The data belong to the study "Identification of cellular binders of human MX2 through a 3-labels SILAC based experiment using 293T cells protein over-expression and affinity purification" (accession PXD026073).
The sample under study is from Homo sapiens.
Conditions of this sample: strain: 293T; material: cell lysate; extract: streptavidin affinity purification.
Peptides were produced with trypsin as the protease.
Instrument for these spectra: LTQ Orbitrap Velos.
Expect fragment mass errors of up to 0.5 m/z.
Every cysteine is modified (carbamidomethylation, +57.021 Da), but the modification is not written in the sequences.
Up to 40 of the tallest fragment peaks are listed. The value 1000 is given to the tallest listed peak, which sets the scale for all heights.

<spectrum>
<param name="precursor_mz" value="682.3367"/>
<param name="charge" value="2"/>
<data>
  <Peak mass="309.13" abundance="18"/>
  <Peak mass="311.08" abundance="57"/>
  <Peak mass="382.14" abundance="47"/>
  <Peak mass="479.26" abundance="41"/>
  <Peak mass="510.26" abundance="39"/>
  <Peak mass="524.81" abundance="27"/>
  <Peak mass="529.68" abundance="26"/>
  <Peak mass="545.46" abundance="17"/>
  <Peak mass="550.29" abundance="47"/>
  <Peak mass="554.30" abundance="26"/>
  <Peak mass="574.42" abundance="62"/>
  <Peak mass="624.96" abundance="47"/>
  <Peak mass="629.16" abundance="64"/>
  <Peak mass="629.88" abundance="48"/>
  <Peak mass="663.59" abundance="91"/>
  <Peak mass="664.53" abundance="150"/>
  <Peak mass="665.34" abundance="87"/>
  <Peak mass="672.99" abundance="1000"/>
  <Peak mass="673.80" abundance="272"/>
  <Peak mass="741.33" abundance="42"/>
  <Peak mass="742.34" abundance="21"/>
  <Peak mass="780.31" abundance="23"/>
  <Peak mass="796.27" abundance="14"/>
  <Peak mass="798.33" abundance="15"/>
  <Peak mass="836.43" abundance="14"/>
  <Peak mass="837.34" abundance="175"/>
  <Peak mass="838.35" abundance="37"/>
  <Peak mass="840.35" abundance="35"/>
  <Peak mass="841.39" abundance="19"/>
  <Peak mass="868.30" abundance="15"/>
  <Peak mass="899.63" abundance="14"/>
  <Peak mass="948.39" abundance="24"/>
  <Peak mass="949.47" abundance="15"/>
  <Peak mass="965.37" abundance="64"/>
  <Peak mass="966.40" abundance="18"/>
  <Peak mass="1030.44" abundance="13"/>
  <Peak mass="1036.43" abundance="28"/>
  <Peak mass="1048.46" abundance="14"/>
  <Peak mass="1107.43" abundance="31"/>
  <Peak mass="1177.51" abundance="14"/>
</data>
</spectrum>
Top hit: QQAAQGDDAGLQR(+6)
Certainty: secure, 99%
PTMs: a heavy SILAC label on R13
Error: +0.4 ppm
Matched intensity: 64%
Cleavages seen: 9 of 12
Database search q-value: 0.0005
Organism: Homo sapiens
Measured neutral mass: 1362.659 Da
Identified fragments: 672.99 (precursor-18^2), 837.34 (y8), 665.34 (y6), 965.37 (y9), 311.08 (b3-17), 550.29 (y5), 382.14 (b4-17), 479.26 (y4), 510.26 (b5-17), 838.35 (y8 isotope), 1107.43 (y11), 1036.43 (y10), 554.30 (y11^2), 948.39 (y9-17), 780.31 (y7), 309.13 (y2), 966.40 (y9 isotope), 868.30 (b9-17), 949.47 (y9-17 isotope), 796.27 (b8-18)